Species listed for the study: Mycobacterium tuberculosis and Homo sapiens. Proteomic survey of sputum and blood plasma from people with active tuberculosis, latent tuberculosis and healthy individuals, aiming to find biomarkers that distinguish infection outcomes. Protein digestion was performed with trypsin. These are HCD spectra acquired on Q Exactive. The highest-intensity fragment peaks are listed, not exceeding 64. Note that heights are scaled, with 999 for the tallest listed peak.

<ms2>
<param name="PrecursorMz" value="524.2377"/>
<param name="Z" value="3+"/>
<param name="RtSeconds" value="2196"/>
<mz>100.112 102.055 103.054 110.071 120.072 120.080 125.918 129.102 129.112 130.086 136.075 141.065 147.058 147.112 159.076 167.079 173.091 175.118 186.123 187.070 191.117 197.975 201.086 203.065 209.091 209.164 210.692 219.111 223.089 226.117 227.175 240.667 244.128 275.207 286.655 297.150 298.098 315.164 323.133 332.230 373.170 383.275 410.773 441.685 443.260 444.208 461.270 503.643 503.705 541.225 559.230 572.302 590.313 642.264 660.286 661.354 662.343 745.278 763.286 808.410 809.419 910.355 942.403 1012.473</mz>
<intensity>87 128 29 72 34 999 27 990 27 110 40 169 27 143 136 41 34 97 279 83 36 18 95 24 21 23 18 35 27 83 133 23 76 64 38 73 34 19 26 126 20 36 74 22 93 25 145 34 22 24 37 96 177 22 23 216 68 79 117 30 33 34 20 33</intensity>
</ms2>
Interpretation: ADDKETCFAEEGKK
Posterior probability: 99%
Calculated mass: 1569.6981 Da
Error: -4.3 ppm
Share of listed intensity explained: 76%
Cleavages seen: 10 of 13
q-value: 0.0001
Species: Homo sapiens
Neutral mass: 1569.691 Da
Residues the ladder does not order: A1-D2, D3-E5
Peak labels: {"y1": 147.11, "y2": 275.21, "y3": 332.23, "y4": 461.27, "y5": 590.31, "y6": 661.35, "y7": 808.41, "y9": 1012.47, "b2": 187.07, "b5": 559.23, "b6": 660.29, "b7": 763.29, "b8": 910.36, "y1-H2O": 129.10, "y1-NH3": 130.09, "y4-H2O": 443.26, "y5-H2O": 572.30, "y5-H2O++": 286.66, "b5-H2O": 541.23, "b6-H2O": 642.26, "b7-H2O": 745.28, "a2": 159.08, "internal AE-CO": 173.09, "internal GK": 186.12, "internal FA-CO": 191.12, "internal AE": 201.09, "internal FA": 219.11, "internal DK": 244.13, "internal EGK": 315.16, "internal DKE": 373.17, "internal EEGK": 444.21, "imm E": 102.06, "imm F": 120.08}